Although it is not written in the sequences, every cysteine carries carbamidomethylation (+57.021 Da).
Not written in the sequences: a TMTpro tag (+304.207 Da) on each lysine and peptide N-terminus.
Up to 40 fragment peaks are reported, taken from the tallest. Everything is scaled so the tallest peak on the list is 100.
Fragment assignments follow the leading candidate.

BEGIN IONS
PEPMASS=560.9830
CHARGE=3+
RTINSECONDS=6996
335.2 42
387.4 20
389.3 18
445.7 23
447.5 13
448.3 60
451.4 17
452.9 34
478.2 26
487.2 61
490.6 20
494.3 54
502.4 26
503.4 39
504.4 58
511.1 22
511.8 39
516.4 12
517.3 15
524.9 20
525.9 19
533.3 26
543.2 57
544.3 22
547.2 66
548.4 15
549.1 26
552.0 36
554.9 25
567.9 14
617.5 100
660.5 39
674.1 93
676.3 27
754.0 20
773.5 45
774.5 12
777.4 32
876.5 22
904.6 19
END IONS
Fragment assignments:
- 335.2: y(2)
- 448.3: y(3)
- 676.3: y(5)
- 777.4: y(6)
- 389.3: y(6) 2+
- 511.1: y(8) 2+
- 660.5: b(3)
- 773.5: b(4)
- 904.6: b(5)
- 452.9: b(5) 2+
- 567.9: b(7) 2+
- 617.5: b(8) 2+
- 674.1: b(9) 2+
- 754.0: b(10) 2+
- 502.4: y(8)-H2O 2+
- 494.3: b(6)-H2O 2+
- 503.4: a(2) or b(6) 2+
- 774.5: b(4) isotope
Best match: LLELMTEVLCR [confident, 99%]
Modified residues: only the fixed ones
Formula: C67[13C]7H130N16[15N]2O21S2
Calculated monoisotopic mass: 1679.9275 Da
Precursor mass error: -0.2 ppm
Backbone bonds with an ion: 8 of 10
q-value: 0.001
Taxon: Homo sapiens
Peptide ends: one end was not made by the enzyme
Order not shown by the fragments: L1-E3

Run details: Species: Homo sapiens. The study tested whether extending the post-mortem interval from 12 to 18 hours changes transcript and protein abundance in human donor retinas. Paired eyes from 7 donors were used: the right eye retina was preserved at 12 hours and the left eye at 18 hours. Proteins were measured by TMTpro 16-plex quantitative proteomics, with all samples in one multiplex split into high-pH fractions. Sample conditions: material: retina (macular punch inferior to fovea); mixed in multiplex: post-mortem interval 12 h and 18 h, 7 donors; fraction: high pH fraction 40% acetonitrile. Enzyme: trypsin. How were the spectra acquired? On Orbitrap Eclipse, using CID. Fragments were measured at unit resolution, so match them within 0.5 m/z.